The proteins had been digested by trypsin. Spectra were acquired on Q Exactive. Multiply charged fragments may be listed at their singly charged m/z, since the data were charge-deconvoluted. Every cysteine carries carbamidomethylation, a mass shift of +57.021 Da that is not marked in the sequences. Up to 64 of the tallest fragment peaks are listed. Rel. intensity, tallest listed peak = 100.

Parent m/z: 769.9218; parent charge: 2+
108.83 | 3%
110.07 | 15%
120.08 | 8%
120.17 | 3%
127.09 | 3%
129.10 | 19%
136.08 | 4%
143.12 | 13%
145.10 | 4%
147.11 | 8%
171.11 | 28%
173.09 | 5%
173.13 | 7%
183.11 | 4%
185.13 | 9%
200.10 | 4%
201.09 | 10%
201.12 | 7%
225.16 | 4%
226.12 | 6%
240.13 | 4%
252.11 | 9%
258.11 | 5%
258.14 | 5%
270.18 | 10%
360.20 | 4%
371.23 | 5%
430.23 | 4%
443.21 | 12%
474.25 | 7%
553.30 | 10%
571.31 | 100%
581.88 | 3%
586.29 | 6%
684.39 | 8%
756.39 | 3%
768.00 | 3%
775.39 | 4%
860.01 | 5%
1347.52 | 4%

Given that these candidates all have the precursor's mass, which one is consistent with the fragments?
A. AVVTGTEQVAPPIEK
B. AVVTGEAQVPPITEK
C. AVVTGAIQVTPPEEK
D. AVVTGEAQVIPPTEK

D
How many b and y ions does each candidate match? 4 for A, 6 for B, 4 for C and 8 for D.

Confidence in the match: 99%
Peak assignments:
m/z 571.31: y5
m/z 171.11: b2
m/z 129.10: y1-H2O
m/z 143.12: a2
m/z 270.18: b3
m/z 201.09: int(EA)
m/z 553.30: y5-H2O
m/z 684.39: y6
m/z 147.11: y1
m/z 474.25: y4
m/z 201.12: int(VT)
m/z 173.13: int(VT-CO)
m/z 258.14: y2-H2O
m/z 371.23: b4
m/z 258.11: int(GEA)
m/z 173.09: int(EA-CO)
m/z 200.10: int(AQ)
m/z 183.11: int(VT-H2O)
m/z 756.39: b8